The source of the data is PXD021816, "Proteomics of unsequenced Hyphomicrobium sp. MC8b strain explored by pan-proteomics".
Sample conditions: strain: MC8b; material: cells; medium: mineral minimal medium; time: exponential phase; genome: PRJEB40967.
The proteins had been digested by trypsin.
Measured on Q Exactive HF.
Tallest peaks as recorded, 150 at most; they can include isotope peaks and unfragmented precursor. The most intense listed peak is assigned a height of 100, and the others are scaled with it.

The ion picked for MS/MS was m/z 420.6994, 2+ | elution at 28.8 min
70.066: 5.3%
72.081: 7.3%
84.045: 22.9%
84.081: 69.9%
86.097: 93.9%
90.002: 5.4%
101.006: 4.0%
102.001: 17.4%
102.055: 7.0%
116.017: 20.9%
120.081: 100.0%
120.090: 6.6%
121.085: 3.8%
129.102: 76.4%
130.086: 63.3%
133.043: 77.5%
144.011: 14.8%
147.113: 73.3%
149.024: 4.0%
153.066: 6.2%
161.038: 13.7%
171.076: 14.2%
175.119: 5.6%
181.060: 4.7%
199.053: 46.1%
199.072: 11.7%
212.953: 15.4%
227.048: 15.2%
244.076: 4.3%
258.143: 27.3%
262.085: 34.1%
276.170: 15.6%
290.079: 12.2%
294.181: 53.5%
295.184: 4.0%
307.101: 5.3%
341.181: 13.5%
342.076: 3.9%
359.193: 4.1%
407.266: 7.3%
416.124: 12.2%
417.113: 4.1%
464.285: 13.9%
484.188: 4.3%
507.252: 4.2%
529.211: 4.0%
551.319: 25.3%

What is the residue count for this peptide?
A total of 7 residues.

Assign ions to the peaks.
147.113: y1 | 294.181: y2 | 407.266: y3 | 464.285: y4 | 551.319: y5 | 290.079: b2 | 129.102: y1-H2O | 130.086: y1-NH3 | 276.170: y2-H2O | 416.124: b4-H2O | 529.211: b5-H2O | 133.043: a1 | 262.085: a2 | 258.143: SGL internal | 84.045: Imm-E-H2O | 84.081: Imm-K-NH3 | 86.097: Imm-L/I | 102.055: Imm-E | 120.081: Imm-F | 121.085: Imm-F+i | 295.184: y2+i

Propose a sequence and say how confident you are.
C(+57.02)ESGLFK
Confidence in the match: 99%
Other possibilities: none found

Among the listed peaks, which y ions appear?
y1, y2, y3, y4 and y5.